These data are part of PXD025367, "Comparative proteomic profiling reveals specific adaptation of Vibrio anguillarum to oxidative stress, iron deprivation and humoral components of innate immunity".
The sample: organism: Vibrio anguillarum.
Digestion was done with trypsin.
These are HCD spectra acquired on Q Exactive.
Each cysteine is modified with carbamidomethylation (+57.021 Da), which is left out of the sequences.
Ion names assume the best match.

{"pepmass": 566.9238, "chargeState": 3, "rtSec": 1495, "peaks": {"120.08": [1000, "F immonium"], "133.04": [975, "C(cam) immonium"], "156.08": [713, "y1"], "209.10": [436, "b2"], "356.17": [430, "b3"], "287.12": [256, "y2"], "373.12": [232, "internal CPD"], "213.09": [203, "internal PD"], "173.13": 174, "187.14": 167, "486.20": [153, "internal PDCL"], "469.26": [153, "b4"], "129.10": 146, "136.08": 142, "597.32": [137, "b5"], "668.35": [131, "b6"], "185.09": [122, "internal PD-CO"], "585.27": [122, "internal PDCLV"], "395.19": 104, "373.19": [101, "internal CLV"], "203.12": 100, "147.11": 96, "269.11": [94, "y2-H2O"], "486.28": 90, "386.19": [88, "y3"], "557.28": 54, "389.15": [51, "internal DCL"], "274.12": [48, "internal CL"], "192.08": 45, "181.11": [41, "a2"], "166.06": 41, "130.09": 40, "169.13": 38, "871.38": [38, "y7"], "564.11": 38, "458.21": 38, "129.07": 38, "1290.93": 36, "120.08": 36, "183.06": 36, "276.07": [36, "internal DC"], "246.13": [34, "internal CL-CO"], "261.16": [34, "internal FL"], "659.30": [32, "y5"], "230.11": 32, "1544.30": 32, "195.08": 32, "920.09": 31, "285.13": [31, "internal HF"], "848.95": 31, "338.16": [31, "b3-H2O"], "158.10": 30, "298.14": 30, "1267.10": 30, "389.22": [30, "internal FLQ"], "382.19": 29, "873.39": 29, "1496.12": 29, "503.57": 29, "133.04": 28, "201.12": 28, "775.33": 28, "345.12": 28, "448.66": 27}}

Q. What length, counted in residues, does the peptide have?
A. It contains 14 residues.

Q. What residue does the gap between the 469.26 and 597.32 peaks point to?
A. The peaks are 128.06 apart, matching glutamine (Q) with residue mass 128.06.

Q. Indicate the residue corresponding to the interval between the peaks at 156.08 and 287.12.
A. Gap of 131.04 observed, consistent with residue mass 131.04 for methionine (M).

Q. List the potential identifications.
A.
#1 AHFLQACPDCLVMH	confident